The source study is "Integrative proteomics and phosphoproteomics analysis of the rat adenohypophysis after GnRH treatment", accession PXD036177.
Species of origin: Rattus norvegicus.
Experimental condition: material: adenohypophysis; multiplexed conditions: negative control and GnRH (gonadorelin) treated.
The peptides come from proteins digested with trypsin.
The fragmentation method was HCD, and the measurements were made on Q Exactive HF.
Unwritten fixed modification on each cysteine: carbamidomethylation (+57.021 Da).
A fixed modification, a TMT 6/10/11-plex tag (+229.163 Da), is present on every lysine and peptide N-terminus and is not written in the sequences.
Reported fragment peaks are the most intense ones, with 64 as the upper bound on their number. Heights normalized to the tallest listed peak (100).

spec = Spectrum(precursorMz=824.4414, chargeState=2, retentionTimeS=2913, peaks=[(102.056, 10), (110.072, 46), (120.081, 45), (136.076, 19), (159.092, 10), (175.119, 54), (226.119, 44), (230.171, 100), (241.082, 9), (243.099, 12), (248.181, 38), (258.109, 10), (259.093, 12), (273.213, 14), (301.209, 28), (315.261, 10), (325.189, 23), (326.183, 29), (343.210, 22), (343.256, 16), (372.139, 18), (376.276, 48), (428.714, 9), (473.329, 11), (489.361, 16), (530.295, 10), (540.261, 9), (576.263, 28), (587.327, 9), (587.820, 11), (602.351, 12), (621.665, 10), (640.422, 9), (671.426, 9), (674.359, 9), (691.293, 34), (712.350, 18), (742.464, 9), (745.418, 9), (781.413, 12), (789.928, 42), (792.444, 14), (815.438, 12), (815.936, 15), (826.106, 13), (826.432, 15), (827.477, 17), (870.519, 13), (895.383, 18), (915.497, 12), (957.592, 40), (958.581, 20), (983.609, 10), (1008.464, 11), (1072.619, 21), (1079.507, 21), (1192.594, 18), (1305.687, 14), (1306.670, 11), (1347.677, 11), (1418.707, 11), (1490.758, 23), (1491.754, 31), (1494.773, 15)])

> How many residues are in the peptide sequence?
13 residues in total.

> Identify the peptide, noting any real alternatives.
ACDDGFIALLPAR
Estimated confidence: 99%
Close rivals: none

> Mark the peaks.
120.081 → F immonium
175.119 → y1
230.171 → tag ion
273.213 → a1
301.209 → b1
326.183 → y3-NH3
343.210 → y3
576.263 → b3
640.422 → y6
691.293 → b4
815.438 → prec-H2O^2+
815.936 → prec-NH3^2+
895.383 → b6
957.592 → y9
1008.464 → b7
1072.619 → y10
1079.507 → b8
1192.594 → b9
1305.687 → b10
1347.677 → y12

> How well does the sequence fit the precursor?
The computed m/z is 824.4399; the error is therefore +1.8 ppm.

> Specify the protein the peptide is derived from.
Paternally-expressed gene 3 protein (Peg3, A0A8I5Y6D0), residues 1268 to 1280.